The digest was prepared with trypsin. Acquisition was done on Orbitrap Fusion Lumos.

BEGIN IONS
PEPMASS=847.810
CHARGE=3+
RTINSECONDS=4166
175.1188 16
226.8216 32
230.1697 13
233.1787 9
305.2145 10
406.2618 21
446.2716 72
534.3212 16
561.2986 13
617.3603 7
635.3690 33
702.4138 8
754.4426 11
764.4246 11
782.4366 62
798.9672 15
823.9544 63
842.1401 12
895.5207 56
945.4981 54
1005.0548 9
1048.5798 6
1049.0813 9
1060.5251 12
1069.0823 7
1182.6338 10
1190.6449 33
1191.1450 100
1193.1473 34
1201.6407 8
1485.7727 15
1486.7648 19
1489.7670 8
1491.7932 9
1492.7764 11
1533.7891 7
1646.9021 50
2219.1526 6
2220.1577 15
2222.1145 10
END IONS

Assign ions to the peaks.
y1+ 175.12, y4+ 446.27, y5+ 561.30, y9+ 945.50, y10+ 1060.53, y13+ 1646.90, y13++ 823.95, b1+ 406.26, b2+ 534.32, b3+ 635.37, b4+ 782.44, b5+ 895.52, b9++ 798.97, b14++ 1048.58, b3-H2O+ 617.36, b4-H2O+ 764.42, a4+ 754.44, p-NH3+++ 842.14, int(PGK[TMTpro]D) 702.41, cleaved tag 305.21, b14++ 13C 1049.08

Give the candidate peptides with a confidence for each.
[TMTpro]-TQTFIPGK[TMTpro]DAALEDSIAR
Confidence: almost certain
Lower-ranked matches: n/a

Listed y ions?
y1, y4, y5, y9, y10 and y13.

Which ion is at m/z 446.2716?
m/z 446.2716 is y4+: the last 4 residues (SIAR), charge 1+.

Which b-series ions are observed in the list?
b1, b2, b3, b4, b5, b9 and b14.

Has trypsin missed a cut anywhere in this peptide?
The missed-cleavage count is 1, with no cut after K8.